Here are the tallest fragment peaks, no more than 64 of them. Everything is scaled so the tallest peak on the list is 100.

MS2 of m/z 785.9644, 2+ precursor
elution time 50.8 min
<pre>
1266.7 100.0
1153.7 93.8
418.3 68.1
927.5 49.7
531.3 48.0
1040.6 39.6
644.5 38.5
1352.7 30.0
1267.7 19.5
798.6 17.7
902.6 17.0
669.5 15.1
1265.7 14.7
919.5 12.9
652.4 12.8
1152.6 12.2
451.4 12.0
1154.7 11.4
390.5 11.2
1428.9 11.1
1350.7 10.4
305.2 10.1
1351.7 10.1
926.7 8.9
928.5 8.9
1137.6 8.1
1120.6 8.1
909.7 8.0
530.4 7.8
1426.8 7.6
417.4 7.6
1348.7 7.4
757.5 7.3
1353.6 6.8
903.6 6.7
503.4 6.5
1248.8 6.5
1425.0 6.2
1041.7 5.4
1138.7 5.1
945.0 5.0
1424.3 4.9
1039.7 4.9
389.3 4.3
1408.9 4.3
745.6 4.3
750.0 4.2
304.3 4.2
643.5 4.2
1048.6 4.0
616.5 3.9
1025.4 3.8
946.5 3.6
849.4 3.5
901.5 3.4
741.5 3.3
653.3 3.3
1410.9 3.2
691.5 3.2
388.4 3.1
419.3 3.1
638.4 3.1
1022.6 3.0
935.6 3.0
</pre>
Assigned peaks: 390.5 -> a1, 418.3 -> b1, 419.3 -> b1 M+1, 451.4 -> y1, 503.4 -> a2, 531.3 -> b2, 616.5 -> a3, 644.5 -> b3, 652.4 -> y2-NH3, 653.3 -> y2-NH3 M+1, 669.5 -> y2, 745.6 -> a4, 798.6 -> y3, 902.6 -> b5, 903.6 -> b5 M+1, 927.5 -> y4, 928.5 -> y4 M+1, 1022.6 -> y5-H2O, 1040.6 -> y5, 1041.7 -> y5 M+1, 1120.6 -> b6, 1153.7 -> y6, 1154.7 -> y6 M+1
Sequence: [iTRAQ8plex]-ILIEEW[Dioxidation]K[iTRAQ8plex]
Estimated confidence: strong, 90%
Other candidates: none
Chemical formula: C59[13C]14H119N15[15N]2O20
Calculated mass: 1569.9228 Da
Precursor error: -5.4 ppm
Explained intensity: 55%
Cleavages seen: 6 of 6
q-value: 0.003
From protein: Glucosidase 2 subunit beta (Prkcsh, F7EM53)
Neutral mass: 1569.914 Da
Residues the ladder does not order: none

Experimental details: The analysed material came from Rattus rattus. Sample details: material: INS-1E insulinoma cells; strain: INS-1E. Protein cleavage by trypsin. Fragmentation was carried out by CID, with LTQ Orbitrap Velos as the instrument. Fragments were measured at unit resolution, so match them within 0.5 m/z.